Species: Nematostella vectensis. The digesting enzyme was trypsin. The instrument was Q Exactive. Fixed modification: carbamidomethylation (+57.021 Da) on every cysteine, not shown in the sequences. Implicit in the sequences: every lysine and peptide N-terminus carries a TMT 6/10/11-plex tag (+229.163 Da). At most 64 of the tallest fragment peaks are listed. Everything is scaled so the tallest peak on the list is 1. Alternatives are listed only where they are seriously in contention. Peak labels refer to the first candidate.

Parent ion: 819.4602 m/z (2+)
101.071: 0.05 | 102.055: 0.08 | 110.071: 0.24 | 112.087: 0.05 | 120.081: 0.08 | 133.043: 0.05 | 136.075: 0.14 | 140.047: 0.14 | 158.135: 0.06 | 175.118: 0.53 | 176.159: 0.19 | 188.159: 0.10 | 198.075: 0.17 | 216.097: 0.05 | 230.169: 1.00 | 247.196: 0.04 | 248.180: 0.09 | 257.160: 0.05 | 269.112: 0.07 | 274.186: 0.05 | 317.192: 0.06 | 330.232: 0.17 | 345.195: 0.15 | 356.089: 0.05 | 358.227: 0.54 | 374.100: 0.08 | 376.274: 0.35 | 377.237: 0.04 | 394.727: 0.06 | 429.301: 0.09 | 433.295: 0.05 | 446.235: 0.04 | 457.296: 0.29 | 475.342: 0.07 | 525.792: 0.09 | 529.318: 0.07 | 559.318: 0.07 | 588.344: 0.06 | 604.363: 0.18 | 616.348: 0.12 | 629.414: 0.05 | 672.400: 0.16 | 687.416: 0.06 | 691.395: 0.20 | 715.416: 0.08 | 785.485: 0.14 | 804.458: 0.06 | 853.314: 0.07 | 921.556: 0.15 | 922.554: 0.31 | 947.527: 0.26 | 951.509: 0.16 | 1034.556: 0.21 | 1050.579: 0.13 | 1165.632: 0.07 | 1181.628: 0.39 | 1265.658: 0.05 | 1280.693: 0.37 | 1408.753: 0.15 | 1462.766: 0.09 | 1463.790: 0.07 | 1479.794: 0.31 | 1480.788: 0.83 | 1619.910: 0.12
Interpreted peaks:
ion	m/z
y1+ +R	175.118
y2+ +V	274.186
y5+ +SQV	588.344
y6+ +V	687.416
y8+ +PY	947.527
y9+ +S	1034.556
y10+ +F	1181.628
y11+ +V	1280.693
b1+ +Q	358.227
b2+ +V	457.296
b3+ +F	604.363
b4+ +S	691.395
b6+ +PY	951.509
b7+ +V	1050.579
b9+ +SQ	1265.658
y2-NH3+	257.160
a1+	330.232
a2+	429.301
Imm-Q	101.071
Imm-R-NH3	112.087
Imm-F	120.081
Imm-Y	136.075
intact tag	230.169
Call: QVFSPYVSQVVR
Reliability: 99%
Molecular formula: C73[13C]4H121N18[15N]O20
Theoretical neutral mass: 1636.9140 Da
Precursor error: -5.0 ppm
Share of listed intensity explained: 49%
Backbone bonds with an ion: 9 of 11
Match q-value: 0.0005
From protein: Alpha-mannosidase (NEMVEDRAFT_v1g244860, A7SFA1)
Position in protein: 669-680
Taxon: Nematostella vectensis
Order not fixed by the main ion series: P5-Y6, S8-Q9